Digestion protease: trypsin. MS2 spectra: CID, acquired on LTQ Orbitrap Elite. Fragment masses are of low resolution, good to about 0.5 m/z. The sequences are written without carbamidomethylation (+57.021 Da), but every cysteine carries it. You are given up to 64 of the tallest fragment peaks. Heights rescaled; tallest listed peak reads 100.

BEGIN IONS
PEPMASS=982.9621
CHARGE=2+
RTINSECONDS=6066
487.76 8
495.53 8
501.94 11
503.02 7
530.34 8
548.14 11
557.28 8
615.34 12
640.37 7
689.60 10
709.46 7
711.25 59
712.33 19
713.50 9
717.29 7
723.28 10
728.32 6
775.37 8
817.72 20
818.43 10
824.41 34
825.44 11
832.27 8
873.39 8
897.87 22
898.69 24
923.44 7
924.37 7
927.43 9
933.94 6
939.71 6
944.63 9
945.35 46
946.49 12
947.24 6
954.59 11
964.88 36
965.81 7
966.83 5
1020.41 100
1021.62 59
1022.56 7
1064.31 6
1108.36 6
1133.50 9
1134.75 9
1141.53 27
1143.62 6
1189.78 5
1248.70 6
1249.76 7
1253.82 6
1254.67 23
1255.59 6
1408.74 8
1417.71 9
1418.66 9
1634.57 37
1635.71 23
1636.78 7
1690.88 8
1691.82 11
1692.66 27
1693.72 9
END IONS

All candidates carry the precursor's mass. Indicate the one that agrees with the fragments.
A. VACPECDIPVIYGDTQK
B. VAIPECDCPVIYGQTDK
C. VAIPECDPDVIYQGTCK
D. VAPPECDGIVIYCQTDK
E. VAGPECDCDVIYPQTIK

A, peptide VACPECDIPVIYGDTQK.

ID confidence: 99%
Annotation:
y5 548.14
y6 +Y 711.25
y7 +I 824.41
y8 +V 923.44
y9 +P 1020.41
y10 +I 1133.50
y11 +D 1248.70
y12 +C 1408.74
y14 +PE 1634.57
y14(2+) 817.72
y15(2+) +C 897.87
b5 557.28
b6 +C 717.29
b7 +D 832.27
b8 +I 945.35
b10 +PV 1141.53
b11 +I 1254.67
b12 +Y 1417.71
b15 +GDT 1690.88
y5-H2O 530.34
y9-H2O(2+) 501.94
y16-H2O(2+) 924.37
b8-H2O 927.43
y6 M+1 712.33
y7 M+1 825.44
b8 M+1 946.49
b11 M+1 1255.59
b12 M+1 1418.66
y14 M+1 1635.71
b15 M+1 1691.82